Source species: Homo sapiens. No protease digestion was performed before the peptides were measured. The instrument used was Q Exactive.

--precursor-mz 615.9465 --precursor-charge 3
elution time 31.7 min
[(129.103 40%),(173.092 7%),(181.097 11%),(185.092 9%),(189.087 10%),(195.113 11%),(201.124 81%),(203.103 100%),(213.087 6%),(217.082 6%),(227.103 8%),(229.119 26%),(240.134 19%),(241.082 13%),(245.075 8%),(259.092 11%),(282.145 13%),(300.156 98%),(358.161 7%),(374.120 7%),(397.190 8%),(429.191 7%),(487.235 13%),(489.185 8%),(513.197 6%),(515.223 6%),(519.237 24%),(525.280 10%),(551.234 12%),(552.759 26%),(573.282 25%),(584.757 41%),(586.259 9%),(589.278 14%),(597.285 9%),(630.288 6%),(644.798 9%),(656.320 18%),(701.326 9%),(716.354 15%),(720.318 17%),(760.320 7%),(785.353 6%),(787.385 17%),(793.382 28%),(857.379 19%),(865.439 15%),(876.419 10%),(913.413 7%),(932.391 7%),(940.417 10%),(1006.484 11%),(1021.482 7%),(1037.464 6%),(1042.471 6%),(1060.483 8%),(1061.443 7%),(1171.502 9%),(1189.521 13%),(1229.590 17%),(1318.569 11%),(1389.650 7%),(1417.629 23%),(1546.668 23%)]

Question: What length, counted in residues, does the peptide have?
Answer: Length: 16 residues.

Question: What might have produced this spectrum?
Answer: DIEKETAKDEEEEPPS
How sure: very high

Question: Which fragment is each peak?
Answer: {"173.092": "int. TA", "185.092": "y2-18", "195.113": "int. PP", "201.124": "a2", "203.103": "y2", "217.082": "int. DE-28", "227.103": "int. EP", "229.119": "b2", "241.082": "int. EE-18", "245.075": "int. DE", "259.092": "int. EE", "282.145": "y3-18", "300.156": "y3", "358.161": "b3", "374.120": "int. DEE", "597.285": "b5-18", "644.798": "b11^2+", "716.354": "b6", "787.385": "b7", "857.379": "y15-17^2+", "1417.629": "b12", "1546.668": "b13"}